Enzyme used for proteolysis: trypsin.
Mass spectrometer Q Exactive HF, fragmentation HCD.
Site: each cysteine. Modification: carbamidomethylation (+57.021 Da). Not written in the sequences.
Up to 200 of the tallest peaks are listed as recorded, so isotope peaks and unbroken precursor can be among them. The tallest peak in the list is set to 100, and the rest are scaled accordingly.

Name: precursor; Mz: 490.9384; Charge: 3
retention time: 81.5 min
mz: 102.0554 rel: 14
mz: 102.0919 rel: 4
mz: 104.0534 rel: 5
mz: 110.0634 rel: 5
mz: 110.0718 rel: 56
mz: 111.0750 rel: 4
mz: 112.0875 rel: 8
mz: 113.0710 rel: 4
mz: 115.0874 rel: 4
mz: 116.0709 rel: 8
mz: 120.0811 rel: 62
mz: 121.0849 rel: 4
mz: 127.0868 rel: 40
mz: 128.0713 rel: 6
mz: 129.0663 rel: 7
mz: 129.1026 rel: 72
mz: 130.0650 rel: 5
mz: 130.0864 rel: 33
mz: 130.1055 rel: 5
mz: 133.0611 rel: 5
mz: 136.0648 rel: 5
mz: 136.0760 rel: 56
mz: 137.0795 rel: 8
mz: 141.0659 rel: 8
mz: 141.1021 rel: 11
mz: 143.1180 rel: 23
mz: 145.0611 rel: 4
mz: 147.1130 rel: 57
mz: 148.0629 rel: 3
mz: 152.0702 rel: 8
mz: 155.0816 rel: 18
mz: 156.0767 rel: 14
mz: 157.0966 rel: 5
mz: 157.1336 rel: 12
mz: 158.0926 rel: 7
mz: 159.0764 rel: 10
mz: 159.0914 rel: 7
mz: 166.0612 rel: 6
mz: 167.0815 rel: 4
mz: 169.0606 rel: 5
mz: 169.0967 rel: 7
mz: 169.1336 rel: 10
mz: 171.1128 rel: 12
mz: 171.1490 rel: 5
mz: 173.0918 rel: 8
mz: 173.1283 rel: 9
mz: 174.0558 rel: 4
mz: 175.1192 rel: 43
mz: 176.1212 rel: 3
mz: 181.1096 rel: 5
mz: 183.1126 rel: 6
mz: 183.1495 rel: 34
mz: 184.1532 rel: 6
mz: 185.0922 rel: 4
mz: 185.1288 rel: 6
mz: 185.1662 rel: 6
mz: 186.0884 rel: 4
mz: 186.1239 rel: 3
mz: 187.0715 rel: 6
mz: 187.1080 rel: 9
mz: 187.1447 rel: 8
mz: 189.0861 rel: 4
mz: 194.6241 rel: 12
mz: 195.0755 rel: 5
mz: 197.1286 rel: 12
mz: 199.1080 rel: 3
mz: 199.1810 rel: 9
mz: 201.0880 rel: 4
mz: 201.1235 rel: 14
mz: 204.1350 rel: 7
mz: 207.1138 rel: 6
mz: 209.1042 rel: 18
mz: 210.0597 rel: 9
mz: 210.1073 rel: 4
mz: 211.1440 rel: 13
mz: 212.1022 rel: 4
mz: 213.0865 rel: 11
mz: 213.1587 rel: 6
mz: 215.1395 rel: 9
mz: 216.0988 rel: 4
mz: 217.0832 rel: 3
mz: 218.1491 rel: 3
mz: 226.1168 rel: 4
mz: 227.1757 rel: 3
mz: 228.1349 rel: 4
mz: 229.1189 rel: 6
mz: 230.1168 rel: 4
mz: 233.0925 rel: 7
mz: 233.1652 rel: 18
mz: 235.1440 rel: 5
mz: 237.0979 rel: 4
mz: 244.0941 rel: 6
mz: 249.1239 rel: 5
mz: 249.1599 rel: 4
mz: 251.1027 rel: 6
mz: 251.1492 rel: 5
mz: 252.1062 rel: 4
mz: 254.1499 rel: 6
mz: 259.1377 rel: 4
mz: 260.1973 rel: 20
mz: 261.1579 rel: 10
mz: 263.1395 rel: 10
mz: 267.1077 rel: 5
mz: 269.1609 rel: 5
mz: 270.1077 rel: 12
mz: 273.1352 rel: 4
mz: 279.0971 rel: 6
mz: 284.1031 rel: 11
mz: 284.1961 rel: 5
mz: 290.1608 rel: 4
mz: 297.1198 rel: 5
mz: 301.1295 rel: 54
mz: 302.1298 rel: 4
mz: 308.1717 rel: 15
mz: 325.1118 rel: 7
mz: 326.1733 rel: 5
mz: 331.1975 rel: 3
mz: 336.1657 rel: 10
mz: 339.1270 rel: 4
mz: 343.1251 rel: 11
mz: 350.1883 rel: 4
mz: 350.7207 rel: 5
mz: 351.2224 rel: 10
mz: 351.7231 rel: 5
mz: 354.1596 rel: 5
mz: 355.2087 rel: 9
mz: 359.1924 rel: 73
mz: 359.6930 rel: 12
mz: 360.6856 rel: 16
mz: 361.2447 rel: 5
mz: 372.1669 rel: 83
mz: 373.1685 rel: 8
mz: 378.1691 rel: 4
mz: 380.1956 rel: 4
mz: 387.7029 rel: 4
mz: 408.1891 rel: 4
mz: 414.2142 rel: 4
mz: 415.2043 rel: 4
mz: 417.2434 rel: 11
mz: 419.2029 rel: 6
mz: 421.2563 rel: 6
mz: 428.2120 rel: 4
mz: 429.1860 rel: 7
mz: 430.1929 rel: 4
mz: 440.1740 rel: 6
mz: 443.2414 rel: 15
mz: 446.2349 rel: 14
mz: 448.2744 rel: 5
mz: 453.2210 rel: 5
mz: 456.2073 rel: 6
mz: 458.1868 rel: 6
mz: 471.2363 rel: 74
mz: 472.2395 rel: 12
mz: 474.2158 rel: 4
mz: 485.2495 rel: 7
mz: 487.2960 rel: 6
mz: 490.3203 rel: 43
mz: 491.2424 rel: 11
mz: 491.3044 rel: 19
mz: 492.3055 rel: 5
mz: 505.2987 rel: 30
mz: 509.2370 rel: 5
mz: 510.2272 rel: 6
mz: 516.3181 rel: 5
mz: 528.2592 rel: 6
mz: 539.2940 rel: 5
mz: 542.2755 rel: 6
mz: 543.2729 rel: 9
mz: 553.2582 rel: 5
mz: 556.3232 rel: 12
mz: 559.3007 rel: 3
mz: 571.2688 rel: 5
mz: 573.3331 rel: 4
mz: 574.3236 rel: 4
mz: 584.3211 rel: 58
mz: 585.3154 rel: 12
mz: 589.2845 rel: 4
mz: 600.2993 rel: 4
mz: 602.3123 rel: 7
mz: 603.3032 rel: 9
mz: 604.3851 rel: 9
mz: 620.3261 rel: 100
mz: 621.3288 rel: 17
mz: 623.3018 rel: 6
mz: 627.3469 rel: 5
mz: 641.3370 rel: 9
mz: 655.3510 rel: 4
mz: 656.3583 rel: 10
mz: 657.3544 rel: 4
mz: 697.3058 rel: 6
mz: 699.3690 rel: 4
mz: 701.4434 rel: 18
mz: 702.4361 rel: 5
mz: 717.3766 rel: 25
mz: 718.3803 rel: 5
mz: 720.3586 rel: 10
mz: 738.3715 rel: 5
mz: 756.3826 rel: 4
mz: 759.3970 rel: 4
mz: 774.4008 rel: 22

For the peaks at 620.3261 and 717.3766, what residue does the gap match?
Gap 97.0505: proline (P), residue mass 97.0528.

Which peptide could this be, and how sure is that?
* YHAVIIGPN(+0.98)GSTIK, probability 99%

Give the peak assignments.
- y6, 620.3261
- b3, 372.1669
- b4, 471.2363
- y7^2+, 359.1924
- y1-H2O, 129.1026
- b5, 584.3211
- y1, 147.1130
- Imm-H, 110.0718
- Imm-Y, 136.0760
- b2, 301.1295
- internal GP-CO, 127.0868
- y1-NH3, 130.0864
- y5, 505.2987
- y7, 717.3766
- internal AV-CO, 143.1180
- y8, 774.4008
- y2, 260.1973
- internal HA, 209.1042
- internal GP, 155.0816
- y6 isotope, 621.3288
- a4, 443.2414
- internal HAV, 308.1717
- y7^2+ isotope, 359.6930
- internal AV, 171.1128
- a5, 556.3232
- internal TI-H2O, 197.1286
- b4 isotope, 472.2395
- internal GPN(+0.98), 270.1077
- internal PN(+0.98), 213.0865
- y6-NH3, 603.3032
- internal II-CO, 199.1810
- internal TI, 215.1395
- b3 isotope, 373.1685
- Imm-Y isotope, 137.0795
- internal TI-CO, 187.1447
- y6-H2O, 602.3123
- internal HAVI, 421.2563
- internal VI-CO, 185.1662
- internal VI, 213.1587
- internal PN(+0.98)GST, 458.1868
- y3, 361.2447
- internal PN(+0.98)GSTI, 571.2688
- y1-H2O isotope, 130.1055
- internal HA-CO, 181.1096
- y7 isotope, 718.3803
- b4-H2O, 453.2210
- y4, 448.2744
- internal AVI, 284.1961
- b3-H2O, 354.1596
- y8^2+, 387.7029
- b2 isotope, 302.1298
- y8-H2O, 756.3826
- a2, 273.1352
- internal GS, 145.0611
- Imm-H isotope, 111.0750
- internal ST, 189.0861
- y7-H2O^2+, 350.1883
- internal PN(+0.98)-CO, 185.0922
- internal HA isotope, 210.1073
- y7-H2O, 699.3690
- internal II, 227.1757